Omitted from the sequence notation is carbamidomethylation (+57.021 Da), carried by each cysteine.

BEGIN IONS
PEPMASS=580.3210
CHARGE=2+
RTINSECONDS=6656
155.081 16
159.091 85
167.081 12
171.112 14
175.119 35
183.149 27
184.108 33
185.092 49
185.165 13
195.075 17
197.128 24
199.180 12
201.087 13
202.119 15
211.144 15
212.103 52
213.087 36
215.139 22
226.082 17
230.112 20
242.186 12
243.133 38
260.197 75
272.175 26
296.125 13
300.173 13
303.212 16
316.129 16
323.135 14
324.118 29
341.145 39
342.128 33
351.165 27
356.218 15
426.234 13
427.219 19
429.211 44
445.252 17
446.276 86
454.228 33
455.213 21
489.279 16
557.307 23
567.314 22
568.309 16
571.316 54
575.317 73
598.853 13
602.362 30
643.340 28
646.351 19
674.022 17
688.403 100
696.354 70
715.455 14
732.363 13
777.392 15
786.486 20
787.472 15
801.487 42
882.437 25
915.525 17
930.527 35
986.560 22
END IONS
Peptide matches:
* QTEILEWLK, 99%
Molecular formula: C54H86N12O16
Theoretical neutral mass: 1158.6285 Da
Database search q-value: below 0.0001
Organism: Ruegeria pomeroyi
Neutral mass: 1158.627 Da
Peak identities: 688.403 y5 | 446.276 y3 | 159.091 imm. W | 260.197 y2 | 575.317 y4 | 696.354 b6-H2O | 571.316 precursor-H2O²⁺ | 212.103 b2-H2O | 429.211 LEW internal | 801.487 y6 | 341.145 b3-H2O | 243.133 EI internal | 213.087 b2-NH3 | 930.527 y7 | 342.128 b3-NH3 | 454.228 b4-H2O | 882.437 b7-H2O | 557.307 y4-H2O | 567.314 b5-H2O | 215.139 EI-CO internal | 455.213 b4-NH3 | 230.112 b2 | 316.129 EW internal | 202.119 a2 | 356.218 EIL internal | 242.186 y2-H2O

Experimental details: The study covers Alteromonas macleodii and Ruegeria pomeroyi DSS-3. Conditions of this sample: strain: DSS-3; material: cells; medium: glucose + acetate. Digestion protease: trypsin. Spectrometer: Orbitrap Fusion.